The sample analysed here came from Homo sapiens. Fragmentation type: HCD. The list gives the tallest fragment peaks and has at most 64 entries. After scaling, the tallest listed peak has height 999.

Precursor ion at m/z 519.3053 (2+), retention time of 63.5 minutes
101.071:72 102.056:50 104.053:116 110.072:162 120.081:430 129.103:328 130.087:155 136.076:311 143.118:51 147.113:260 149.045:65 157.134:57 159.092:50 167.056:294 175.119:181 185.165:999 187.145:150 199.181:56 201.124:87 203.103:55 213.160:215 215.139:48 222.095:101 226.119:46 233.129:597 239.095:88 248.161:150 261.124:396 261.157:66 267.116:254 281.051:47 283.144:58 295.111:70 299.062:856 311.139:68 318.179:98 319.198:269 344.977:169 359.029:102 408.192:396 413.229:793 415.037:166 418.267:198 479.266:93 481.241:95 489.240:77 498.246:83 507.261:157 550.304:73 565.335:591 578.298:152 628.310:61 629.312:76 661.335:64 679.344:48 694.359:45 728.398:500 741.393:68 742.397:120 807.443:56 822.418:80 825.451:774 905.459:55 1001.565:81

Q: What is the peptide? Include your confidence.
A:
1) VLPYFVATK (0.99)

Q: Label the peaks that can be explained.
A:
147.11	y1 +K
248.16	y2 +T
319.20	y3 +A
418.27	y4 +V
565.34	y5 +F
728.40	y6 +Y
825.45	y7 +P
413.23	y7++
213.16	b2 +VL
129.10	y1-H2O
130.09	y1-NH3
201.12	y4-NH3++
807.44	y7-H2O
185.17	a2
233.13	PY-CO internal
261.12	PY internal
283.14	YF-CO internal
311.14	YF internal
318.18	FVA internal
408.19	PYF internal
481.24	YFVA internal
507.26	PYFV internal
578.30	PYFVA internal
679.34	PYFVAT internal
120.08	imm. F
136.08	imm. Y

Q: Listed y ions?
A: y1, y2, y3, y4, y5, y6 and y7.